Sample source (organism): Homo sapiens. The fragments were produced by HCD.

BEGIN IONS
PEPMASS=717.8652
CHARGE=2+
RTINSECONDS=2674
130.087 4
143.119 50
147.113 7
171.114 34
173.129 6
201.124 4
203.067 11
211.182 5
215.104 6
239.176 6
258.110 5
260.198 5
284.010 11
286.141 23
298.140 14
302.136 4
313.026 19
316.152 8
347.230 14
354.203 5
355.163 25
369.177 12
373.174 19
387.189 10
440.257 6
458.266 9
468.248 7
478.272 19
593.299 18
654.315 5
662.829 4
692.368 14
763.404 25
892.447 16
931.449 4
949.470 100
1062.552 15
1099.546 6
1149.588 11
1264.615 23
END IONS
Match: AVDSLGEAVDMSIK
Confidence in the match: confident, 99%
PTMs: none
Calculated monoisotopic mass: 1433.7072 Da
Protein match: BLOC-1-related complex subunit 6 (BORCS6, Q96GS4)
Residues: 303-316
Organism: Homo sapiens
Neutral mass: 1433.716 Da
Order taken from the database: A1-V2
Fragment matches: y1-NH3 at 130.087, a2 at 143.119, y1 at 147.113, b2 at 171.114, internal SL-CO at 173.129, internal SL at 201.124, internal DS at 203.067, internal VD at 215.104, internal GEA at 258.110, y2 at 260.198, b3 at 286.141, internal DSL-H2O at 298.140, internal VDS at 302.136, internal DSL at 316.152, y3 at 347.230, b4-H2O at 355.163, b4 at 373.174, internal SLGE at 387.189, b5-H2O at 468.248, y4 at 478.272, y5 at 593.299, b7-H2O at 654.315, y6 at 692.368, y7 at 763.404, y8 at 892.447, y9 at 949.470, y10 at 1062.552, y11 at 1149.588, y12 at 1264.615